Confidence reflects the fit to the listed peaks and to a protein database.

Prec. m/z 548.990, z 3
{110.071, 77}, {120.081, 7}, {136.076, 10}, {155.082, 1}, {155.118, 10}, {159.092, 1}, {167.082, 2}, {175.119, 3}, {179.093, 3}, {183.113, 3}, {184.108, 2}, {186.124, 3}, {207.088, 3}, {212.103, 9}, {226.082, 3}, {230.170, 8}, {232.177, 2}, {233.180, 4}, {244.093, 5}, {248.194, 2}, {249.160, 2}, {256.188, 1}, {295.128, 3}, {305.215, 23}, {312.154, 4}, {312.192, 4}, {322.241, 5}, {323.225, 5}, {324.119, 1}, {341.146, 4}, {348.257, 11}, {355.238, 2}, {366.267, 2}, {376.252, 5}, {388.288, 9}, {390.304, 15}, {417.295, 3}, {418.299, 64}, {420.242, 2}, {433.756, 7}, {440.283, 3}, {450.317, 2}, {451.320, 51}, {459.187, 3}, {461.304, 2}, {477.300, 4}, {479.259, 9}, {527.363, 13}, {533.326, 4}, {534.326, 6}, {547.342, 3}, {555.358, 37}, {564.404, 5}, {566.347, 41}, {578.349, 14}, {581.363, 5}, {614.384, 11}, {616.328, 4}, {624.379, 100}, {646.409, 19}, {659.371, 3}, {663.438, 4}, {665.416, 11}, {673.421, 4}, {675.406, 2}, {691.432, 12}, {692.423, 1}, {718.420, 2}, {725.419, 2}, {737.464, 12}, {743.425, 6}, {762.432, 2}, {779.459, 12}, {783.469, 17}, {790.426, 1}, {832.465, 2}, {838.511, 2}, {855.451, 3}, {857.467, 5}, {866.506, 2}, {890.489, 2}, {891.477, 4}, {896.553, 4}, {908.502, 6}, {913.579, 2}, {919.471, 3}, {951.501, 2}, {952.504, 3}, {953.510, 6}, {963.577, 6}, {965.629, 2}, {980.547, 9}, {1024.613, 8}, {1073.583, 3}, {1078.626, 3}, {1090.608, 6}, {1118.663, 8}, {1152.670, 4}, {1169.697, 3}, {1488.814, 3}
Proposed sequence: [TMTpro]-IHS[Dehydrated]LENVDK[TMTpro] - 90%
Modifications: a TMTpro tag on the N-terminus, dehydration on S3 and a TMTpro tag on K9 | Chemical formula: C61[13C]14H123N15[15N]4O21 | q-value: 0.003 | Protein: Spectrin, beta, non-erythrocytic 4 (Sptbn4, A0A0G2K677) | Species: Rattus norvegicus
Annotated peaks: 624.38 is b3 | 110.07 is immonium H | 418.30 is b1 | 451.32 is y1 | 566.35 is y2 | 555.36 is b2 | 305.22 is intact tag | 390.30 is a1 | 527.36 is a2 | 737.46 is b4 | 779.46 is y4 | 665.42 is y3 | 155.12 is internal S[Dehydrated]L-CO | 980.55 is b6 | 433.76 is b5^2 | 908.50 is y5 | 1090.61 is y7 | 244.09 is internal EN | 312.15 is internal S[Dehydrated]LE | 891.48 is y5-NH3 | 1073.58 is y7-NH3 | 183.11 is internal S[Dehydrated]L | 207.09 is internal HS[Dehydrated] | 226.08 is internal EN-H2O | 179.09 is internal HS[Dehydrated]-CO | 890.49 is y5-H2O | 762.43 is y4-NH3 | 866.51 is b5 | 838.51 is a5

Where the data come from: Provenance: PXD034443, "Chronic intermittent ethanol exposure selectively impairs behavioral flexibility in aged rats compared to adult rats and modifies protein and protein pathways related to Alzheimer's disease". Sample source (organism): Rattus norvegicus. Conditions of this sample: material: hippocampus; time: young adult (8 weeks old at start); tmt mix: ethanol gavage and water gavage rats; fraction: 4. Proteolytic enzyme: trypsin. The instrument in this experiment was Q Exactive HF.